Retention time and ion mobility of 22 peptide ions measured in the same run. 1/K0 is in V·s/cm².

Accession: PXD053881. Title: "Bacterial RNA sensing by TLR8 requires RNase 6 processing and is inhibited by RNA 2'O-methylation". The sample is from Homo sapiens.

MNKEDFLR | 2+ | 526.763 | 19.2 min | 0.855
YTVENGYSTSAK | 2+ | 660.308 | 16.4 min | 0.939
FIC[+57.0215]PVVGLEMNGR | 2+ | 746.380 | 70.0 min | 1.003
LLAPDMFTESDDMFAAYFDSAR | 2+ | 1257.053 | 93.0 min | 1.304
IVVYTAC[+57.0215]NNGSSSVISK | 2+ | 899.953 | 39.6 min | 1.115
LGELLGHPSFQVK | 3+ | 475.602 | 53.8 min | 0.838
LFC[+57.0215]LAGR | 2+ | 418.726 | 38.7 min | 0.765
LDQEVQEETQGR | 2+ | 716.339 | 14.4 min | 0.958
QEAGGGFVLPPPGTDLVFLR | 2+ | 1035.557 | 87.9 min | 1.172
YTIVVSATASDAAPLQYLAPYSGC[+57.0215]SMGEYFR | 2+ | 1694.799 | 88.8 min | 1.527
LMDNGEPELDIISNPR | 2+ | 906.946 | 68.5 min | 1.128
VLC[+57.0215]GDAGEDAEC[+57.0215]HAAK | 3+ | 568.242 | 11.3 min | 0.859
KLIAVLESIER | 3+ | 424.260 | 61.5 min | 0.743
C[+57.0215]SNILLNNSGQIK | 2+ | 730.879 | 39.8 min | 0.994
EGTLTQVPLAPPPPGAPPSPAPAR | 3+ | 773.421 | 65.9 min | 0.916
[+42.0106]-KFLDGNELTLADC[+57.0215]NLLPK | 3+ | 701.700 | 83.6 min | 0.982
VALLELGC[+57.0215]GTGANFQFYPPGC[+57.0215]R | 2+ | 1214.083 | 85.3 min | 1.277
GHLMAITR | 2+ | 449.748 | 12.8 min | 0.806
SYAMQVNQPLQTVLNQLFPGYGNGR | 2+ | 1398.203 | 94.6 min | 1.360
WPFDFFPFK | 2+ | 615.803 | 92.4 min | 0.908
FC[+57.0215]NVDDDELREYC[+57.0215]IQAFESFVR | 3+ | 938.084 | 86.4 min | 0.980
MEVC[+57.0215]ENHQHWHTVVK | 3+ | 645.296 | 15.9 min | 0.871